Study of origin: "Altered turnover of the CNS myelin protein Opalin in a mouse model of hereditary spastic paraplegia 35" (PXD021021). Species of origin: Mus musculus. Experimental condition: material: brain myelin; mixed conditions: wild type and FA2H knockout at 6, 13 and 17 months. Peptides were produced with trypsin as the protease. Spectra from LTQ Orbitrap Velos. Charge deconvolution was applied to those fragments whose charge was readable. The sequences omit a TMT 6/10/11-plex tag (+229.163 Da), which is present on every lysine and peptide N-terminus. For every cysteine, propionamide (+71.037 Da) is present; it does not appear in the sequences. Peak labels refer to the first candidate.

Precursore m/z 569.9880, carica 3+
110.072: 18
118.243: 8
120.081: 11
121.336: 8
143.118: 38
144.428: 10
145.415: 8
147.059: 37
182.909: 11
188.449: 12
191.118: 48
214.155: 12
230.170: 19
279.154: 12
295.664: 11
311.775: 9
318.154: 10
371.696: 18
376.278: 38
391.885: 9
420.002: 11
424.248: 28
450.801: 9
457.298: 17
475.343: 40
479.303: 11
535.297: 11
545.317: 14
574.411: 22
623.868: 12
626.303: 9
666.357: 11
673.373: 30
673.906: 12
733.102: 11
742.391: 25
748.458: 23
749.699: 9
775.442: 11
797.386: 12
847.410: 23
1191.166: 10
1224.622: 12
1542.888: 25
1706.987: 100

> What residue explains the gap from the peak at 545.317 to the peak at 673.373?
Subtraction gives 128.056, which matches the residue mass of glutamine (Q) (128.059).

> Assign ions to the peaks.
376.278: y1; 475.343: y2; 574.411: y3; 748.458: y4; 545.317: b3; 673.373: b4; 847.410: b5; 230.170: whole tag

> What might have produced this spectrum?
DTVQCLCVVK
ID confidence: confident

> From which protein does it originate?
Myelin-associated glycoprotein (Mag, P20917), residues 426 to 435.